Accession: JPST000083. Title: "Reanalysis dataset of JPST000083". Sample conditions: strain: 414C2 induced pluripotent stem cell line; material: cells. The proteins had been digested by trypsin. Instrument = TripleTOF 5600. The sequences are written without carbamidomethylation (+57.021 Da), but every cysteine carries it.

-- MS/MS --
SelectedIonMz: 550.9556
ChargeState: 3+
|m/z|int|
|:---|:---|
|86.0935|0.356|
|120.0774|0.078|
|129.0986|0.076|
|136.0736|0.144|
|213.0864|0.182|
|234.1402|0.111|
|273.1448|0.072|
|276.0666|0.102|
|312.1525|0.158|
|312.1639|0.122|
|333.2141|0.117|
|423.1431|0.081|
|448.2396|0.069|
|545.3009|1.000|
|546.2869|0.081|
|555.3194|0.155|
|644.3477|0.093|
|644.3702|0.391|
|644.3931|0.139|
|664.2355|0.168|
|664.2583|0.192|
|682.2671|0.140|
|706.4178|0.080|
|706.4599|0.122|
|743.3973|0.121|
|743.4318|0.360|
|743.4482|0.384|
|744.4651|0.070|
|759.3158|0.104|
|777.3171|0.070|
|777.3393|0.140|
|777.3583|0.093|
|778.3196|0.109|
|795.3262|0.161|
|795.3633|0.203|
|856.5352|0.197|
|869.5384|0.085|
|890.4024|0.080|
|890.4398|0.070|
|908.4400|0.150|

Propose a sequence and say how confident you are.
CDFTGTLIVVPDVSK (99%)

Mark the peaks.
86.0935 Imm-L/I | 213.0864 PD internal | 234.1402 y2 | 273.1448 y5^2 | 276.0666 b2 | 333.2141 y3 | 448.2396 y4 | 545.3009 y5 | 644.3702 y6 | 664.2355 b6-H2O | 743.4318 y7 | 777.3171 b7-H2O | 795.3262 b7 | 890.4024 b8-H2O

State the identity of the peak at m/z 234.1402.
At m/z 234.1402 the ion is y2, which denotes the last 2 residues (SK), charge 1+.

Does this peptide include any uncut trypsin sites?
Missed cleavages: none.

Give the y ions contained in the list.
y2, y3, y4, y5, y6 and y7.